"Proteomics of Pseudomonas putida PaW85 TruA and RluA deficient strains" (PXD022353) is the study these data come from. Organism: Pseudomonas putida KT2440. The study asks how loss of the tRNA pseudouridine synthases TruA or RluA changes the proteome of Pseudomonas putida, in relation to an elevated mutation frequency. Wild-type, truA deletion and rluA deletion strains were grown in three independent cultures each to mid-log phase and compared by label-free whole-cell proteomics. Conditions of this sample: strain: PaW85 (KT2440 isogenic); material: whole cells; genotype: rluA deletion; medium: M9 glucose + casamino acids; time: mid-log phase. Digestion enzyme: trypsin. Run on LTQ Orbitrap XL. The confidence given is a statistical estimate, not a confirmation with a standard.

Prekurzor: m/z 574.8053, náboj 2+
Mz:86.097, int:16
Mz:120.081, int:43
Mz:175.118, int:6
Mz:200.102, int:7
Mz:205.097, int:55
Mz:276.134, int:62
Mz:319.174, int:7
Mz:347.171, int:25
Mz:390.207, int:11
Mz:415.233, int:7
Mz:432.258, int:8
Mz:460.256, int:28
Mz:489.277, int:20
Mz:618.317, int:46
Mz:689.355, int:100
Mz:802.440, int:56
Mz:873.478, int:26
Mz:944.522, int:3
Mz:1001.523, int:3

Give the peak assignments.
{"86.097": "Imm-L/I", "120.081": "Imm-F", "175.118": "y1", "200.102": "GAA internal", "205.097": "b2", "276.134": "b3", "319.174": "a4", "347.171": "b4", "390.207": "y4", "432.258": "a5", "460.256": "b5", "489.277": "y5", "618.317": "y6", "689.355": "y7", "802.440": "y8", "873.478": "y9", "944.522": "y10", "1001.523": "y11"}

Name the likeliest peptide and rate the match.
FGAALAEVTGGR, almost certain, 99%

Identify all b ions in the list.
b2, b3, b4 and b5.

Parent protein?
tRNA threonylcarbamoyladenosine biosynthesis protein TsaE (tsaE, Q88DC9), residues 17 to 28.